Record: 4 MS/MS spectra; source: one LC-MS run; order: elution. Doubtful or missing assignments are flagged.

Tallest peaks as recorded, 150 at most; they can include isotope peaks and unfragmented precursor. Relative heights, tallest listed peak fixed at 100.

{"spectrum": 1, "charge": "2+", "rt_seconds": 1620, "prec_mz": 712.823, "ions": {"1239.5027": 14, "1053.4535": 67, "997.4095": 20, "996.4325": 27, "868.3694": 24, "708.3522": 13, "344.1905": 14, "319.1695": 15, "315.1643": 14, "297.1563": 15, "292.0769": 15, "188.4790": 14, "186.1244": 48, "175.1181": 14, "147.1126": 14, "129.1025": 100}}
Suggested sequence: GKELEDMTENMK (prob. 90%)
PTMs: none
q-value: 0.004
Order not fixed by the main ion series: G1-K2, D6-M11
Peak labels: 129.1025 is y1-H2O, 147.1126 is y1, 186.1244 is b2, 297.1563 is b3-H2O, 315.1643 is b3, 868.3694 is y7, 997.4095 is y8, 1239.5027 is y10

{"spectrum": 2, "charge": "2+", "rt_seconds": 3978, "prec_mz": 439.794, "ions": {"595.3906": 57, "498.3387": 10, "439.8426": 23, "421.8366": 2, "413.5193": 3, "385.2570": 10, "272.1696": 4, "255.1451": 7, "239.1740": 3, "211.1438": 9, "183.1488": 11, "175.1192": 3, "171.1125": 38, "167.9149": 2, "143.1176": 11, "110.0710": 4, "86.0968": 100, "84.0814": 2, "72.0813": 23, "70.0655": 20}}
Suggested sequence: VAIPLLPR (prob. 70%); or GLLPLLPR (prob. 20%)
Different peptides fit this precursor.
Peak labels (best match): 70.0655 is immonium P, 72.0813 is immonium V, 86.0968 is immonium L/I, 143.1176 is a2, 171.1125 is b2, 175.1192 is y1, 183.1488 is internal-IP-CO, 211.1438 is internal-IP, 255.1451 is y2-NH3, 272.1696 is y2, 385.2570 is y3, 498.3387 is y4, 595.3906 is y5

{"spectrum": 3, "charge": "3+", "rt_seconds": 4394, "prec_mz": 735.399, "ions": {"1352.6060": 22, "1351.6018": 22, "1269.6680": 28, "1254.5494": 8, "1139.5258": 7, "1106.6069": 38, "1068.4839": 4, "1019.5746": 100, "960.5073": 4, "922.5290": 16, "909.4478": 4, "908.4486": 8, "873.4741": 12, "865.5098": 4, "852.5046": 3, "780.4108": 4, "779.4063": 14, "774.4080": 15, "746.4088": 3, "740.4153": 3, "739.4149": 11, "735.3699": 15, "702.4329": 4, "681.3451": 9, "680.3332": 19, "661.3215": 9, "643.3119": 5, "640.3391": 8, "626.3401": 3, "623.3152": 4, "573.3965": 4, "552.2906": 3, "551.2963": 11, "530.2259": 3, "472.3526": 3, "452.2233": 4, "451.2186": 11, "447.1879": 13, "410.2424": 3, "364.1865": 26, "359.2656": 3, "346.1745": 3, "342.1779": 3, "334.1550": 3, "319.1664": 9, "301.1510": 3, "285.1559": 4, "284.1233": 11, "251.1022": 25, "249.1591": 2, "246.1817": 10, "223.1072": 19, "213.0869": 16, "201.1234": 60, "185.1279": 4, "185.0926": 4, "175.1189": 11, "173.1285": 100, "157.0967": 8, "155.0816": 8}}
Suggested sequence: no reliable match

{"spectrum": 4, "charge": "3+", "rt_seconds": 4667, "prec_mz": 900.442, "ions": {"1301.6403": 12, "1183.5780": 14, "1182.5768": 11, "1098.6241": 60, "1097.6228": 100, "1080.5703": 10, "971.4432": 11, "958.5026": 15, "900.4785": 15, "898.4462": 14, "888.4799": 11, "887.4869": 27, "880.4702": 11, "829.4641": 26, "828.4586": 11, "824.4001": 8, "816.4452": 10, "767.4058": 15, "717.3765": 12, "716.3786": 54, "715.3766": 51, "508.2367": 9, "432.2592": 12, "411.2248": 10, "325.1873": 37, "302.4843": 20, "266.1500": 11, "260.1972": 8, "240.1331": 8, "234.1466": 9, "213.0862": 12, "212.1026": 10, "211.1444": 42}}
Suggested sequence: unidentified

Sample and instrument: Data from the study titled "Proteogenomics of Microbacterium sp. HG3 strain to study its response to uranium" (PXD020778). The sample was prepared from Microbacterium sp. Conditions of this sample: strain: HG3. Protease used: trypsin. Instrument used: Q Exactive HF.